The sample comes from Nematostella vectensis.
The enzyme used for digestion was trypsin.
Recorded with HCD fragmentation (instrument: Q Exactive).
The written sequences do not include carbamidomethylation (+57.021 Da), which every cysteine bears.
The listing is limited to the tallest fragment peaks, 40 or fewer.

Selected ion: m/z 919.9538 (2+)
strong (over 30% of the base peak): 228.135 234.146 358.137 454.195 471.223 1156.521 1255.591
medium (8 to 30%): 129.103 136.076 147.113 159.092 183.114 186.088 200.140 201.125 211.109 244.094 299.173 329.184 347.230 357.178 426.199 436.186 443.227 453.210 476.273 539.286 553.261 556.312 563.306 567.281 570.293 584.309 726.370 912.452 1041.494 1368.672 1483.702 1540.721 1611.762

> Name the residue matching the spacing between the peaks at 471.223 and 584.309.
The peaks are 113.086 apart, matching leucine or isoleucine (L/I) with residue mass 113.084.

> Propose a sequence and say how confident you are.
- INAGDIVDEWYSEISK [very strong]

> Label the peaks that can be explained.
y(1) = 147.113; y(2) = 234.146; y(3) = 347.230; y(4) = 476.273; y(5) = 563.306; y(6) = 726.370; y(7) = 912.452; y(8) = 1041.494; y(9) = 1156.521; y(10) = 1255.591; y(11) = 1368.672; y(12) = 1483.702; y(13) = 1540.721; y(14) = 1611.762; b(2) = 228.135; b(3) = 299.173; b(5) = 471.223; b(6) = 584.309; y(1)-18 = 129.103; b(2)-17 = 211.109; b(5)-18 = 453.210; b(5)-17 = 454.195; b(6)-17 = 567.281; a(2) = 200.140; a(5) = 443.227; a(6) = 556.312; internal-IS-18 = 183.114; internal-NA = 186.088; internal-IS = 201.125; internal-AGD = 244.094; internal-AGDI = 357.178; internal-NAGD = 358.137; imm Y = 136.076; imm W = 159.092

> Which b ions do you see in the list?
b2, b3, b5 and b6.

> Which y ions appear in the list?
y1, y2, y3, y4, y5, y6, y7, y8, y9, y10, y11, y12, y13 and y14.

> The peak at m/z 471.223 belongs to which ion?
m/z 471.223 is assigned as b(5), that is, the first 5 residues (INAGD), charge 1+.